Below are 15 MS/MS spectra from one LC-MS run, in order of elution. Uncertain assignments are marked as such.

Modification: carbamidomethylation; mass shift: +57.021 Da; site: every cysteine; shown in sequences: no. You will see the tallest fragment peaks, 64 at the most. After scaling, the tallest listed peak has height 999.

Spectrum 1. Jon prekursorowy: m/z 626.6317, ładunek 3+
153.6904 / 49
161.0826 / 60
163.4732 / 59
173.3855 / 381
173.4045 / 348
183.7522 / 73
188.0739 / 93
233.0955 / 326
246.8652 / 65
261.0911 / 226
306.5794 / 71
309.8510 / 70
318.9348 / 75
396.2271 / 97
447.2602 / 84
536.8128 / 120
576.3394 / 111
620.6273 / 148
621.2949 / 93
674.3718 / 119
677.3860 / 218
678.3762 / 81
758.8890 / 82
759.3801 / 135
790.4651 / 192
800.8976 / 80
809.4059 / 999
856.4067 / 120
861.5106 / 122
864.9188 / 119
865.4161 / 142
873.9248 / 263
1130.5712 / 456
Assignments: 233.10 a2, 261.09 b2, 447.26 y4, 620.63 p-18^3, 758.89 y13^2, 800.90 y14-17^2, 809.41 y14^2, 864.92 y15-18^2, 865.42 y15-17^2, 873.92 y15^2, 1130.57 y10
Best hit: METEEKPTEENLTQAK (prob. 90%)

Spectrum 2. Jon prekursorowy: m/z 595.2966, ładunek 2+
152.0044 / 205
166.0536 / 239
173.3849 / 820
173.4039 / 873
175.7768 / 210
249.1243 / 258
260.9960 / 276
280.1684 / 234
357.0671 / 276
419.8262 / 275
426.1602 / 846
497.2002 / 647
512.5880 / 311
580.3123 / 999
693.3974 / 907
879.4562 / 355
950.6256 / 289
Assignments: 426.16 b4, 497.20 b5, 580.31 y5, 693.40 y6, 879.46 y8
Best hit: [-17.0265]-QAQDAIAQYAK (prob. 90%)

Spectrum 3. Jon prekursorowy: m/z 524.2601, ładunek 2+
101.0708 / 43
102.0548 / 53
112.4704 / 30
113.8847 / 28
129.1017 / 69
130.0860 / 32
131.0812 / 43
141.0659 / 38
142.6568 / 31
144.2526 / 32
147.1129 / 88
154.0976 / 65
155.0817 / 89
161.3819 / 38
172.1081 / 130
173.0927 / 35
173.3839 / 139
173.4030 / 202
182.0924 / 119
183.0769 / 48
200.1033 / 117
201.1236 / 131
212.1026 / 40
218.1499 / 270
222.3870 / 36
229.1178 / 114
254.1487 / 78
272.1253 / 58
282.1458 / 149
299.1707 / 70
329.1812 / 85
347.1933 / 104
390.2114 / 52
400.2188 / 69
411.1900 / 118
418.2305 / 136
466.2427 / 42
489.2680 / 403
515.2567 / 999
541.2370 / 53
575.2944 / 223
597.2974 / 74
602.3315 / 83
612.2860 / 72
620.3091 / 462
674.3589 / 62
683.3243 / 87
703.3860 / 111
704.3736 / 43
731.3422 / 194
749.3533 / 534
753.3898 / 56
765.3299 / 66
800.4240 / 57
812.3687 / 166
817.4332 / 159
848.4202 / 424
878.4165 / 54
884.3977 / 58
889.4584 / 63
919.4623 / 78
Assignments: 101.07 a1, 102.05 imm. E, 129.10 y1-18, 130.09 y1-17, 147.11 y1, 172.11 a2, 182.09 b2-18, 183.08 b2-17, 200.10 b2, 201.12 y2-17, 218.15 y2, 229.12 int. VE, 272.13 int. AAE, 282.15 b3-17, 299.17 b3, 329.18 y3-18, 347.19 y3, 400.22 y4-18, 411.19 b4-17, 418.23 y4, 489.27 y5, 515.26 p-18^2, 612.29 b6-18, 620.31 y6, 683.32 b7-18, 731.34 y7-18, 749.35 y7, 812.37 b8-18, 848.42 y8, 919.46 y9
Best hit: QAVEMAAEAK (prob. 99%)

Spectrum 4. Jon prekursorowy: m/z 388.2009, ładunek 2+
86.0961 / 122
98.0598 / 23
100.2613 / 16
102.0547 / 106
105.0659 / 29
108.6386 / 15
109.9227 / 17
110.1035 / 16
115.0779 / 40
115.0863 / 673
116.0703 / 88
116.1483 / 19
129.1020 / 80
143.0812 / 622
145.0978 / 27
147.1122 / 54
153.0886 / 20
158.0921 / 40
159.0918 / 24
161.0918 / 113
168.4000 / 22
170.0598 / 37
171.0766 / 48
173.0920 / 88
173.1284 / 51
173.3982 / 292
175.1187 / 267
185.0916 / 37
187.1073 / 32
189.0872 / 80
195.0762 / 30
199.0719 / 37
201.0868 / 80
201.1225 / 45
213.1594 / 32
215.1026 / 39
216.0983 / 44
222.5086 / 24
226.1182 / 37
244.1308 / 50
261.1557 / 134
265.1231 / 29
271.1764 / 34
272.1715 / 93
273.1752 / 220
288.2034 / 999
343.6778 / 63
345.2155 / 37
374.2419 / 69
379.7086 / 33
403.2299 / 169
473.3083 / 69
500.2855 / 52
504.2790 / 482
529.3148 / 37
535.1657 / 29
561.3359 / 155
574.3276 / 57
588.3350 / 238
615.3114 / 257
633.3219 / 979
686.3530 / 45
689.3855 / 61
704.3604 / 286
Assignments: 86.10 imm. L/I, 102.05 imm. E, 115.09 a2, 143.08 b2, 158.09 y1-17, 173.09 int. AE-28, 175.12 y1, 201.09 int. AE, 244.13 a3, 271.18 y2-17, 288.20 y2, 343.68 y6-18^2, 403.23 y3, 504.28 y4, 615.31 y5-18, 633.32 y5, 686.35 y6-18, 704.36 y6
Best hit: AAETDLR (prob. 99%)

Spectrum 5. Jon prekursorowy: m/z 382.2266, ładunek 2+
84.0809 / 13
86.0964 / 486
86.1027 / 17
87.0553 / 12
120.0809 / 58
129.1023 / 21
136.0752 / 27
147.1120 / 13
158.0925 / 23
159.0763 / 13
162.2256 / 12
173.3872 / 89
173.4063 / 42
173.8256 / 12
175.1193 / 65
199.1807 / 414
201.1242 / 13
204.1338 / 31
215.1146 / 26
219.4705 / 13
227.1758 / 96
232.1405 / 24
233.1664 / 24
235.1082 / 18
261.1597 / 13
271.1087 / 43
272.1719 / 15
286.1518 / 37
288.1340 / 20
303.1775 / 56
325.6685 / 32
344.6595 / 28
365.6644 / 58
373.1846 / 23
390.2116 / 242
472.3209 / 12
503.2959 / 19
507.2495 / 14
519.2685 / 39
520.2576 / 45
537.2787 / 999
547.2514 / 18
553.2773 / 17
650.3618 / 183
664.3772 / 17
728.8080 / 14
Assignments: 86.10 imm. L/I, 120.08 imm. F, 158.09 y1-17, 159.08 int. SA, 175.12 y1, 199.18 a2, 215.11 y2-17, 227.18 b2, 232.14 y2, 233.17 int. IF-28, 235.11 int. FS, 261.16 int. IF, 286.15 y3-17, 303.18 y3, 373.18 y4-17, 390.21 y4, 519.27 y5-18, 520.26 y5-17, 537.28 y5, 650.36 y6
Best hit: IIFSAGR (prob. 99%)

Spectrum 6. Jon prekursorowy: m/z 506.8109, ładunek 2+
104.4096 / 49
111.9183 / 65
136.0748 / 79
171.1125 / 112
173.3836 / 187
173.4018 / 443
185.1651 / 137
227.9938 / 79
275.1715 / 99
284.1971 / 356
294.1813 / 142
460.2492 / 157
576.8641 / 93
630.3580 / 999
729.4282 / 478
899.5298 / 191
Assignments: 171.11 b2, 275.17 y3, 284.20 b3, 460.25 y5, 630.36 y7, 729.43 y8, 899.53 y10
Best hit: LGLVGLANAGK (prob. 99%)

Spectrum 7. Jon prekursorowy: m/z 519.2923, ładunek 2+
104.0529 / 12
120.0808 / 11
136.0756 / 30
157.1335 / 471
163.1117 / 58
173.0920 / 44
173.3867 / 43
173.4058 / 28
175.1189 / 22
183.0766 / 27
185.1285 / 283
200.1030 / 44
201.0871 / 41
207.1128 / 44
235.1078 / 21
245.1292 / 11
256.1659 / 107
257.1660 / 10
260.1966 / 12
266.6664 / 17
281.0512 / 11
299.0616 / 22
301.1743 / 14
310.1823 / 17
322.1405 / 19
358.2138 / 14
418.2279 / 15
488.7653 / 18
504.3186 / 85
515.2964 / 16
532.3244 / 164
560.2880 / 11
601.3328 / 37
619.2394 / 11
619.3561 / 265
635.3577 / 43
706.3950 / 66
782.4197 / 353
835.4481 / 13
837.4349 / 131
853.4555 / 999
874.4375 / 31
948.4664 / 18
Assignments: 120.08 imm. F, 136.08 imm. Y, 157.13 a2, 175.12 y1, 185.13 b2, 207.11 int. AY-28, 235.11 int. AY, 245.13 int. PF, 256.17 b3, 266.67 y4^2, 301.17 y5-18^2, 310.18 y5^2, 322.14 int. AYS, 358.21 int. PFL, 418.23 y7-18^2, 515.30 y4-17, 532.32 y4, 619.36 y5, 782.42 y6, 835.45 y7-18, 853.46 y7
Best hit: AIAYSPFLR (prob. 99%)
Probable second peptide in the scan: AQMAMPFLK, charge 2, m/z 518.77; its peaks: 200.10 b2, 260.20 y2, 504.32 y4, 635.36 y5, 706.40 y6, 837.43 y7

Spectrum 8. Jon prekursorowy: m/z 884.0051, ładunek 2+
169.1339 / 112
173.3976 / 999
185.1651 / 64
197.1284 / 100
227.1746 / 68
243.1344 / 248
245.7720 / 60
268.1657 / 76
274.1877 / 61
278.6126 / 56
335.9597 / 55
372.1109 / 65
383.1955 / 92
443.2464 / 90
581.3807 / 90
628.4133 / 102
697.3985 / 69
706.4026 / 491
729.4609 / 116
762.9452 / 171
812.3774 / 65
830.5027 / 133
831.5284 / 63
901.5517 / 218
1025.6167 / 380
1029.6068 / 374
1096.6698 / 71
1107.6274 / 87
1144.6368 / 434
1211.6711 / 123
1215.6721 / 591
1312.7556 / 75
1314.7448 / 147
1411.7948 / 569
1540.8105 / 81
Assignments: 169.13 int. PV-28, 197.13 int. PV, 243.13 b2, 268.17 int. PVA, 383.20 int. PVAD, 628.41 y6, 697.40 y15-18^2, 706.40 y15^2, 729.46 y7, 762.95 y16^2, 830.50 y8, 901.55 y9, 1029.61 y11, 1144.64 y12, 1215.67 y13, 1314.74 y14, 1411.79 y15
Best hit: LELPVADGAATTALVLGR (prob. 99%)

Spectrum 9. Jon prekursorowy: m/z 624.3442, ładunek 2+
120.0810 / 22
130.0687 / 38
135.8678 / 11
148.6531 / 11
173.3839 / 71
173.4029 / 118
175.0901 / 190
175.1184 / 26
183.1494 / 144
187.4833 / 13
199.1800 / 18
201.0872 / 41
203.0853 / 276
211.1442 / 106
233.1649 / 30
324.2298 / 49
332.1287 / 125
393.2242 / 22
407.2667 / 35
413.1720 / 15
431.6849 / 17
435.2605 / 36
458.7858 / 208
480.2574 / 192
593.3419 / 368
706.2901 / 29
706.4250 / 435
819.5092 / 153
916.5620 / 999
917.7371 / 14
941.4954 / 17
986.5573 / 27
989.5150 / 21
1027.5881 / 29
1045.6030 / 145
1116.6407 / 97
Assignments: 120.08 imm. F, 175.09 a2, 175.12 y1, 183.15 int. PI-28, 201.09 int. AE, 203.09 b2, 211.14 int. PI, 324.23 int. PII, 332.13 b3, 393.22 y3, 458.79 y8^2, 480.26 y4, 593.34 y5, 706.43 y6, 819.51 y7, 916.56 y8, 1027.59 y9-18, 1045.60 y9, 1116.64 y10
Best hit: MAEPIIISFAR (prob. 99%)

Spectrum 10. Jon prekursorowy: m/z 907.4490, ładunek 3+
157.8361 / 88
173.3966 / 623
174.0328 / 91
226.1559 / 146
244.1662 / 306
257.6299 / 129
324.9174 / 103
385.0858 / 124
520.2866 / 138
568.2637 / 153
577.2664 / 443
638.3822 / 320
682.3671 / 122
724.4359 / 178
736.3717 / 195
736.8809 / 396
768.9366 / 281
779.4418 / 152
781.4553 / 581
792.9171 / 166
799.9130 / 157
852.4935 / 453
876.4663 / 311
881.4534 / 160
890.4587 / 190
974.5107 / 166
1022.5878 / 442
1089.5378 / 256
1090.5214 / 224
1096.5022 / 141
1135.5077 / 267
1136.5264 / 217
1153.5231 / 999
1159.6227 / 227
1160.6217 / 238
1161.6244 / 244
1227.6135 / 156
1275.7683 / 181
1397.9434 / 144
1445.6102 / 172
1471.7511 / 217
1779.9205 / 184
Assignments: 226.16 y2-18, 244.17 y2, 638.38 y14^2, 724.44 y7, 781.46 y8, 852.49 y9, 1022.59 y11, 1445.61 b12
Best hit: LIDDMFETMYDAPGVGLAGPQVGVPK (prob. 60%)

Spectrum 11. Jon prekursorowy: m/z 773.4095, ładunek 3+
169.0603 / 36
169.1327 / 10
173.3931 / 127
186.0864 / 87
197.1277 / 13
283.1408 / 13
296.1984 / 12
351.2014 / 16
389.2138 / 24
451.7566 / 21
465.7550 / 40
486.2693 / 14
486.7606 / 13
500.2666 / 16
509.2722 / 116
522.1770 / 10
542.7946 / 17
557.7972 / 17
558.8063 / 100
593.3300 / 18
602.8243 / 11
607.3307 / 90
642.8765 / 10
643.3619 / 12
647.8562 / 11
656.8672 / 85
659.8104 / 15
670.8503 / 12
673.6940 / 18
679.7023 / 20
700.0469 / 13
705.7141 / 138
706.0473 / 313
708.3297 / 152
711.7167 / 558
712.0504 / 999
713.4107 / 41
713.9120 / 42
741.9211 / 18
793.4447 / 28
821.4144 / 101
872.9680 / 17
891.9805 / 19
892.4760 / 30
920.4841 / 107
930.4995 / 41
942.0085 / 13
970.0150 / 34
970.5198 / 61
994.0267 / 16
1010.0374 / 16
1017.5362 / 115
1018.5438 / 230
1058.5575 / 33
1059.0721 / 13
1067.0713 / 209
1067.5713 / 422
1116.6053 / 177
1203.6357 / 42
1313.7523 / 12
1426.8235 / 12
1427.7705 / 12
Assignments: 169.06 b2-17, 186.09 b2, 283.14 b3, 296.20 int. PVV, 351.20 int. PPGV, 389.21 y3, 558.81 y10^2, 593.33 int. PPGVEI, 670.85 y12^2, 708.33 y6, 711.72 y20^3, 712.05 y20^3 iso1, 821.41 y7, 891.98 y16^2, 892.48 y16^2 iso1, 920.48 y8, 970.02 y18^2, 970.52 y18^2 iso1, 1010.04 y19-17^2, 1018.54 y19^2, 1058.56 y20-17^2, 1067.07 y20^2, 1067.57 y20^2 iso1, 1116.61 y10, 1203.64 y11
Best hit: ANPPGVEILSHSPVVIGFDNQK (prob. 99%)

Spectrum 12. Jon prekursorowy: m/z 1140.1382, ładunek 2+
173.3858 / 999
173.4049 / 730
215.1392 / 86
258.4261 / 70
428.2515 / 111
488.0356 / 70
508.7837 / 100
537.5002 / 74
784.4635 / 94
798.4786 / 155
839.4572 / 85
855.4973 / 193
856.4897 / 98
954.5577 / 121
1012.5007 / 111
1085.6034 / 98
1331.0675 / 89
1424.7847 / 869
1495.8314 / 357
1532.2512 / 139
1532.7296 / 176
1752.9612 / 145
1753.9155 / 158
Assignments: 428.25 b5, 784.46 b9, 798.48 y8, 855.50 b10, 954.56 y10, 1085.60 y11, 1424.78 y14, 1495.83 y15, 1752.96 y18
Best hit: IVGSAVSGLAPEIMGVGPIEAIAK (prob. 90%)

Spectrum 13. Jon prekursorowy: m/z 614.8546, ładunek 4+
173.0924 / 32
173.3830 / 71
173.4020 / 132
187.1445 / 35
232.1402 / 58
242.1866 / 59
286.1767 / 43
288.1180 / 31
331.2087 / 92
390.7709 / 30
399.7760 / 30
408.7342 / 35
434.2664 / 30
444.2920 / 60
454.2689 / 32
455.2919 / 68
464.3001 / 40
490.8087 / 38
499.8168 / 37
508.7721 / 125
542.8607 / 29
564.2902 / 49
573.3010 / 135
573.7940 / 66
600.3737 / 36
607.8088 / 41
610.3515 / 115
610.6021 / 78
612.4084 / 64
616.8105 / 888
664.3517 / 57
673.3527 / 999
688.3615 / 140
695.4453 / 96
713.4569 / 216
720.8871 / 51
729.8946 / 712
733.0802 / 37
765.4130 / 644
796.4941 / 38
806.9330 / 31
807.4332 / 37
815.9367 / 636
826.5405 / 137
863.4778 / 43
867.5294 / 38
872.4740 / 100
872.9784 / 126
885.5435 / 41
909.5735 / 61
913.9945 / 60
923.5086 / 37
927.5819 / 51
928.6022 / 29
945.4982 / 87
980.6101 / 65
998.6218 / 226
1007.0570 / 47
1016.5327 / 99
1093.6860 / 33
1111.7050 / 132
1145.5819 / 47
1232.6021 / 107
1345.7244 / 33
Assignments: 173.09 int. TA, 232.14 y2, 242.19 b2, 286.18 int. LTA, 288.12 int. SEA, 331.21 y3, 408.73 y7^2, 444.29 y4, 455.29 b9-18^2, 464.30 b9^2, 490.81 b10-18^2, 499.82 b10^2, 508.77 y9^2, 564.29 y10-18^2, 573.30 y10^2, 607.81 y11-18^2, 610.35 p-18^4, 610.60 p-17^4, 612.41 b6, 616.81 y11^2, 664.35 y12-18^2, 673.35 y12^2, 688.36 y6, 695.45 b7-18, 713.46 b7, 720.89 y13-18^2, 729.89 y13^2, 765.41 y14^2, 806.93 y15-18^2, 807.43 y15-17^2, 815.94 y15^2, 826.54 b8, 863.48 y16-18^2, 872.47 y16^2, 872.98 y16^2 iso1, 909.57 b9-18, 913.99 y17-18^2, 927.58 b9, 945.50 y8, 980.61 b10-18, 998.62 b10, 1007.06 b19^2, 1016.53 y9, 1111.71 b11, 1145.58 y10, 1232.60 y11
Best hit: LKLGSLTLTALLSEAEKDEIVGR (prob. 99%)

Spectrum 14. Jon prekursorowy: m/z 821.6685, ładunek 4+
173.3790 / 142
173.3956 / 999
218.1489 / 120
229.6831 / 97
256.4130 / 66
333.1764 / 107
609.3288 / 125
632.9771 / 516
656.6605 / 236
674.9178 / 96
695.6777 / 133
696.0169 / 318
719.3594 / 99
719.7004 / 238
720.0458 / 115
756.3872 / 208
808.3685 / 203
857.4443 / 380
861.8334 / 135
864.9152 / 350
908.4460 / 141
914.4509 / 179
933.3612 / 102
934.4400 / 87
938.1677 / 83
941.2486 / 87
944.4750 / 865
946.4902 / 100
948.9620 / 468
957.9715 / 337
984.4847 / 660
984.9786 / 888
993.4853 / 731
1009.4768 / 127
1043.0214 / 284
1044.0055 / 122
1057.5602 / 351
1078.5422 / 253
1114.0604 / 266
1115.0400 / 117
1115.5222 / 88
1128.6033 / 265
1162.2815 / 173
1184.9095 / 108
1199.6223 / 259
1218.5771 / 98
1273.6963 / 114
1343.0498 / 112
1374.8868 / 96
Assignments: 218.15 y2, 333.18 y3, 609.33 y5, 695.68 b19^3, 696.02 b19^3 iso1, 719.36 b20^3, 719.70 b20^3 iso1, 756.39 y6, 808.37 b14^2, 857.44 y7, 864.92 b15^2, 914.45 b16^2, 944.48 y8, 946.49 y26^3, 948.96 b17-18^2, 957.97 b17^2, 984.48 b27^3, 993.49 b18^2, 1043.02 b19^2, 1057.56 y9, 1078.54 b20^2, 1114.06 b21^2, 1128.60 y10, 1199.62 y11
Best hit: FLEGFHYDAHPMGILVSAVAALSTFYLDAK (prob. 99%)

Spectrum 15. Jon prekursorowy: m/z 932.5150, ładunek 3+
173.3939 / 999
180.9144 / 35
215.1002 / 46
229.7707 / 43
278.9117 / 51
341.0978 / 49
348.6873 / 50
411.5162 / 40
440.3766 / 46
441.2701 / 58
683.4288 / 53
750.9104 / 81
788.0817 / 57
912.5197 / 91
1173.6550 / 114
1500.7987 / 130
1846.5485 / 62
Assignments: 215.10 b2, 441.27 b4, 683.43 y6, 750.91 y14^2, 912.52 y9, 1173.66 y11, 1500.80 y14
Best hit: DVLLVQMAGLIAAPMVNFASALNALPR (prob. 60%)

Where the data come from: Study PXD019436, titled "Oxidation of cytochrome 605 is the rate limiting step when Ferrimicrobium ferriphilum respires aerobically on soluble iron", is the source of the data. Organism: Ferrimicrobium acidiphilum DSM 19497. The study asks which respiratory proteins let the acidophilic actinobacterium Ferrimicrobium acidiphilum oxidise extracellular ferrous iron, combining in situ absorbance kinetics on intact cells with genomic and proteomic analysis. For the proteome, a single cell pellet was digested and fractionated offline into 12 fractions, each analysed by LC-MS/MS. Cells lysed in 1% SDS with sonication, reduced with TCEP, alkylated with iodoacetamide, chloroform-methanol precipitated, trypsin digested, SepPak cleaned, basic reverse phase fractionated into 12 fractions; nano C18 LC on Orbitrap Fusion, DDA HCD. Recorded for this sample: run type: fraction series; strain: DSM 19497; material: cells; fraction: basic reverse phase fraction 01. The sample was digested using trypsin. These are HCD spectra acquired on Orbitrap Fusion.